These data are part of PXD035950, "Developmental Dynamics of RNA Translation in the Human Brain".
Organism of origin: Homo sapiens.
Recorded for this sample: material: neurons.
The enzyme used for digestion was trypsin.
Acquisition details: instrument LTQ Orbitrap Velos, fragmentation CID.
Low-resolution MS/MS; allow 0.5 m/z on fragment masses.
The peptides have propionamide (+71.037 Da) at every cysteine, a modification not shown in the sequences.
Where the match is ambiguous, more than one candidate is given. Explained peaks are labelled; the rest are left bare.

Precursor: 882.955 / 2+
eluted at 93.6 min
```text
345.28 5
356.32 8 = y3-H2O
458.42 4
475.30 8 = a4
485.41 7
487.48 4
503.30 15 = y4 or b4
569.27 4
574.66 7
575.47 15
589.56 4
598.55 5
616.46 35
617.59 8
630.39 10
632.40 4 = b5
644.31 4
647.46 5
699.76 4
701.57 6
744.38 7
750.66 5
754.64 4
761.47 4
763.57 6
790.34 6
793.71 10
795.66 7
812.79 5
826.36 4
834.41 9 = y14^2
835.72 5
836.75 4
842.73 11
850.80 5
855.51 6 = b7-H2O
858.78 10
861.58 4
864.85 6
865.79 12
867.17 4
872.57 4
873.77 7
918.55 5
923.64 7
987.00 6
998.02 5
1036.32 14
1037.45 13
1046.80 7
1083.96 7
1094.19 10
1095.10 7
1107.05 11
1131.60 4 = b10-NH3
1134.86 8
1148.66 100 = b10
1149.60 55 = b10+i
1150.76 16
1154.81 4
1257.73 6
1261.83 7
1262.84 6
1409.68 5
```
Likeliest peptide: PELYEKLTSSNEINK
Estimated confidence: 60%
Other contenders: LELFLPEEYPM[Oxidation]AAPK selected as M+1 10%
Another sequence also explains some of the peaks.
Observed mass: 1763.895 Da